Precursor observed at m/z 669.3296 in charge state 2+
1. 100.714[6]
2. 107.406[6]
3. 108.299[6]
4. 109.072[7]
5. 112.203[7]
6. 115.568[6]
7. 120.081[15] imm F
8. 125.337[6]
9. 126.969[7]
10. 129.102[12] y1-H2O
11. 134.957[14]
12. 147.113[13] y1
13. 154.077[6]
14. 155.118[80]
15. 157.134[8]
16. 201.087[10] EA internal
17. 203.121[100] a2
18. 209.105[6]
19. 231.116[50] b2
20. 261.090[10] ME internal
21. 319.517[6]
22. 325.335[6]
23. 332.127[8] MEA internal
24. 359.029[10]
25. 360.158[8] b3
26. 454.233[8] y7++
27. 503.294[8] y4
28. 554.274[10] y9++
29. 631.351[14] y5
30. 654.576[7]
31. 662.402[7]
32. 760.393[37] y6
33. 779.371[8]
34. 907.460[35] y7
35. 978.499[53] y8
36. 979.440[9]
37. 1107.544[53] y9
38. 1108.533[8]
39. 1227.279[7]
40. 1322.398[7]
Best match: VMEAFEQAERK
Certainty: 0.99
Modifications: none; Formula: C57H92N16O19S; Theoretical neutral mass: 1336.6445 Da; Precursor error: +0.1 ppm; Cleavages seen: 7 of 10; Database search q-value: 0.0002; Protein: 2-oxoisovalerate dehydrogenase subunit alpha, mitochondrial (Bckdha, P50136); Location: 387-397; Species: Mus musculus; Precursor neutral mass: 1336.645 Da; Order not shown by the fragments: V1-M2, A8-R10

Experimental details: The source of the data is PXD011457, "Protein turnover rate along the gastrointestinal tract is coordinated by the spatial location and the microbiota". The material is from Mus musculus. The sample: fraction: SAX fraction pH 11. Digest: trypsin. The spectra were recorded with HCD fragmentation.